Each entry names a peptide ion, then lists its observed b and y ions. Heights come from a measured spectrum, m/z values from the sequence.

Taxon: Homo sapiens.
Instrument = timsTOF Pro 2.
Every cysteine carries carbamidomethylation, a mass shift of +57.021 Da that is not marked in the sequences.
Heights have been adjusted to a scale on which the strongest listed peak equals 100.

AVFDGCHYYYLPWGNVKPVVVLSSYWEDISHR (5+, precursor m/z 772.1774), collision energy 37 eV
1) 1689.86 47 (y14)
2) 1491.72 38 (y12)
3) 1392.65 46 (y11)
4) 1389.59 54 (b11)
5) 1279.57 59 (y10)
6) 1276.51 27 (b10)
7) 1234.64 100 (y21 2+)
8) 1192.54 82 (y9)
9) 1105.51 32 (y8)
10) 1035.98 64 (b17 2+)
11) 942.44 57 (y7)
12) 787.32 24 (b7)
13) 756.36 92 (y6)
14) 640.29 52 (y10 2+)
15) 627.32 77 (y5)
16) 596.77 42 (y9 2+)
17) 553.26 58 (y8 2+)
18) 512.29 57 (y4)
19) 471.73 97 (y7 2+)
20) 399.21 96 (y3)
21) 314.16 77 (y5 2+)
22) 312.18 56 (y2)

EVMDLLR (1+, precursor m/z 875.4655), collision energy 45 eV
1) 647.35 79 (y5)
2) 588.27 51 (b5)
3) 516.31 100 (y4)
4) 475.19 11 (b4)
5) 360.16 41 (b3)
6) 288.20 64 (y2)

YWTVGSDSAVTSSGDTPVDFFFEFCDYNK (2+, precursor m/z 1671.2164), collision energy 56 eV
1) 1416.59 59 (y10)
2) 1341.60 16 (b13)
3) 846.35 47 (y6)
4) 699.28 100 (y5)
5) 550.27 84 (b4)
6) 539.25 34 (y4)
7) 424.22 37 (y3)

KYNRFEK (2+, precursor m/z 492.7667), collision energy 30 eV
1) 856.43 100 (y6)
2) 838.42 20 (b6)
3) 709.38 2 (b5)
4) 693.37 85 (y5)
5) 579.32 16 (y4)
6) 562.31 19 (b4)
7) 423.22 7 (y3)
8) 406.21 1 (b3)
9) 276.16 4 (y2)
10) 147.11 8 (y1)

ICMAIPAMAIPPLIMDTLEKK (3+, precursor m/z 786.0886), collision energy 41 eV
1) 1599.88 10 (y14)
2) 1468.84 22 (y13)
3) 1397.81 9 (y12)
4) 1284.72 71 (y11)
5) 1187.67 26 (y10)
6) 1090.62 18 (y9)
7) 1042.07 19 (y19 2+)
8) 977.53 13 (y8)
9) 959.45 20 (b9)
10) 941.03 14 (y17 2+)
11) 888.41 17 (b8)
12) 864.45 25 (y7)
13) 757.37 45 (b7)
14) 733.41 21 (y6)
15) 686.34 5 (b6)
16) 642.87 100 (y11 2+)
17) 618.38 20 (y5)
18) 594.34 56 (y10 2+)
19) 589.28 23 (b5)
20) 545.81 20 (y9 2+)
21) 517.33 14 (y4)
22) 476.20 81 (b4)
23) 405.16 23 (b3)
24) 404.25 17 (y3)
25) 275.21 26 (y2)
26) 274.12 51 (b2)